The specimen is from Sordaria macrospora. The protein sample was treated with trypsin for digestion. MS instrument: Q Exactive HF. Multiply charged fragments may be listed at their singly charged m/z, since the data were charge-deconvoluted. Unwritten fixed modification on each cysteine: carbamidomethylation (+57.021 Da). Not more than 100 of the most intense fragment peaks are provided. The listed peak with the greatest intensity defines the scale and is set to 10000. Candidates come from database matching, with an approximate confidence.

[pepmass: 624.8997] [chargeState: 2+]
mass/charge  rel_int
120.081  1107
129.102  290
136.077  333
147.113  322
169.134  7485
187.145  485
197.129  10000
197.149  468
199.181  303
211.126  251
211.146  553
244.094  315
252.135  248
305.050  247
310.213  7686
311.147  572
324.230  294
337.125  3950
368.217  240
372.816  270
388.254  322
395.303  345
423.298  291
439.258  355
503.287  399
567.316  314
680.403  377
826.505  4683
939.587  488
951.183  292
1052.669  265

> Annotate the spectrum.
129.102 [y1-18] | 147.113 [y1] | 169.134 [a2] | 197.129 [b2] | 211.146 [int. IP] | 244.094 [int. DQ] | 310.213 [b3] | 324.230 [int. IIP] | 388.254 [y3] | 395.303 [a4] | 423.298 [b4] | 439.258 [int. PLID] | 503.287 [y4] | 567.316 [int. PLIDQ] | 680.403 [int. PLIDQI] | 826.505 [y7] | 939.587 [y8] | 1052.669 [y9]

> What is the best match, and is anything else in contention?
PVIIPLIDQIK
Estimated probability: 0.99

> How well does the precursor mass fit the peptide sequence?
A theoretical m/z of 624.8999 puts the error at -0.4 ppm.

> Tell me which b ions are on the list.
b2, b3 and b4.